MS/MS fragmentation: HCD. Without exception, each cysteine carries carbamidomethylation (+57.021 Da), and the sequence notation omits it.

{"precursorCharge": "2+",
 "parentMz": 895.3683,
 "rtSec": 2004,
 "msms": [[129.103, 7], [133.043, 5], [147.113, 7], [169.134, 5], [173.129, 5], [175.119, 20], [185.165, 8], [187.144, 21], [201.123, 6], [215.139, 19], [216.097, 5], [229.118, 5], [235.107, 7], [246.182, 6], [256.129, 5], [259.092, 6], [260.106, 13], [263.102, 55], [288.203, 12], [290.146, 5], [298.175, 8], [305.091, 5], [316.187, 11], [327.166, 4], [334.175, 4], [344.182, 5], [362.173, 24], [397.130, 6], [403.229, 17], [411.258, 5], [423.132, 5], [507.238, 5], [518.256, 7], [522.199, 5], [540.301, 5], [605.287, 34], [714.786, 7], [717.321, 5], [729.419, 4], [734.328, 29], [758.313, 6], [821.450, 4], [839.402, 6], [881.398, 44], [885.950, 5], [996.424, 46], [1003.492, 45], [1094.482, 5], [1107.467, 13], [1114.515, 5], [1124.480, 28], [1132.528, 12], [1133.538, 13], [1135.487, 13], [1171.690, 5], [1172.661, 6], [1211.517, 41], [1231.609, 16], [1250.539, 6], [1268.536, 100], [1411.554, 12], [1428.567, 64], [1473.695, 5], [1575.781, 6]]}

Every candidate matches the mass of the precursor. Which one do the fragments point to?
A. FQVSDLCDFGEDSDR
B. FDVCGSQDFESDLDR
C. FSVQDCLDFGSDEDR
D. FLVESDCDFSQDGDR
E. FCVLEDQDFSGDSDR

FDVCGSQDFESDLDR, option B. Matching b and y ions: 2 for A, 16 for B, 4 for C, 2 for D and 2 for E.

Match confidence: 0.99
Peak assignments: imm. C(cam) at 133.04, y1 at 175.12, DL-CO internal at 201.12, SQ internal at 216.10, DL internal at 229.12, a2 at 235.11, VC internal at 260.11, b2 at 263.10, y2 at 290.15, CGS internal at 305.09, a3 at 334.18, b3 at 362.17, y3 at 403.23, y4 at 518.26, b4 at 522.20, y5 at 605.29, y12(2+) at 714.79, y6 at 734.33, y7 at 881.40, y8 at 996.42, y9 at 1124.48, y10 at 1211.52, y11 at 1268.54, y12 at 1428.57